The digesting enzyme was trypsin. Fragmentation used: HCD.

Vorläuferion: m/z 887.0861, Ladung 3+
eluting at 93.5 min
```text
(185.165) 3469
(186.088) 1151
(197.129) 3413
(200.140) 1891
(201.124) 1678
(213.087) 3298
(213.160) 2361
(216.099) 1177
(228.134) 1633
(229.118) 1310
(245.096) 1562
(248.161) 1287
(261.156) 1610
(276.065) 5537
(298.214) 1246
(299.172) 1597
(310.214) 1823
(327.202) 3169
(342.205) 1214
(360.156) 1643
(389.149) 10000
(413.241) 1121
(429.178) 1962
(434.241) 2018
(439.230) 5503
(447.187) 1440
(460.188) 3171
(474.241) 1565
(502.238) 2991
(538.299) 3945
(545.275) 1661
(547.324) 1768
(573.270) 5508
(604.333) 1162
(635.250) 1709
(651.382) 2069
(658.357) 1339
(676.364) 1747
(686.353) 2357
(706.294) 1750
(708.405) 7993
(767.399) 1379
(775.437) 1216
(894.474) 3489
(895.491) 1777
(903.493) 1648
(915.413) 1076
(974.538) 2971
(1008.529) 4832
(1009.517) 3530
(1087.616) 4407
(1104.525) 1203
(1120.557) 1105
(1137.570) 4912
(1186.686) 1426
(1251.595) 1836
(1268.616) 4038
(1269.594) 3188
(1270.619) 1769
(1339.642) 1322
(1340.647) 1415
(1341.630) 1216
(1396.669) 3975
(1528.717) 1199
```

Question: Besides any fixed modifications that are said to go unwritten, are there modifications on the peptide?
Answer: Yes, this peptide carries carbamidomethylation on C1.

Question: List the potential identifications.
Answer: C(+57.02)DLIAIPDFSMGAMENWGLVTYR
Posterior probability: 99%

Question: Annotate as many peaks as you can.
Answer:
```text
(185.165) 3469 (internal LV-CO)
(186.088) 1151 (?)
(197.129) 3413 (?)
(200.140) 1891 (?)
(201.124) 1678 (internal VT)
(213.087) 3298 (internal PD)
(213.160) 2361 (internal LV)
(216.099) 1177 (?)
(228.134) 1633 (?)
(229.118) 1310 (internal DL)
(245.096) 1562 (?)
(248.161) 1287 (?)
(261.156) 1610 (?)
(276.065) 5537 (b2)
(298.214) 1246 (internal LIA)
(299.172) 1597 (?)
(310.214) 1823 (?)
(327.202) 3169 (?)
(342.205) 1214 (internal DLI)
(360.156) 1643 (internal PDF)
(389.149) 10000 (b3)
(413.241) 1121 (internal DLIA)
(429.178) 1962 (?)
(434.241) 2018 (?)
(439.230) 5503 (y3)
(447.187) 1440 (internal PDFS)
(460.188) 3171 (?)
(474.241) 1565 (a4)
(502.238) 2991 (b4)
(538.299) 3945 (y4)
(545.275) 1661 (a5)
(547.324) 1768 (?)
(573.270) 5508 (b5)
(604.333) 1162 (?)
(635.250) 1709 (internal PDFSMG)
(651.382) 2069 (y5)
(658.357) 1339 (a6)
(676.364) 1747 (?)
(686.353) 2357 (b6)
(706.294) 1750 (?)
(708.405) 7993 (y6)
(767.399) 1379 (?)
(775.437) 1216 (?)
(894.474) 3489 (?)
(895.491) 1777 (?)
(903.493) 1648 (?)
(915.413) 1076 (?)
(974.538) 2971 (?)
(1008.529) 4832 (y8)
(1009.517) 3530 (?)
(1087.616) 4407 (?)
(1104.525) 1203 (?)
(1120.557) 1105 (?)
(1137.570) 4912 (y9)
(1186.686) 1426 (?)
(1251.595) 1836 (y10-NH3)
(1268.616) 4038 (y10)
(1269.594) 3188 (?)
(1270.619) 1769 (?)
(1339.642) 1322 (y11)
(1340.647) 1415 (y11 iso1)
(1341.630) 1216 (?)
(1396.669) 3975 (y12)
(1528.717) 1199 (?)
```

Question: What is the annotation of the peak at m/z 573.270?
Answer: m/z 573.270 is labelled b5, which refers to the first 5 residues (CDLIA), charge 1+.

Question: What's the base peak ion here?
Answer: The signal at m/z 389.149 is annotated b3: the first 3 residues (CDL), charge 1+.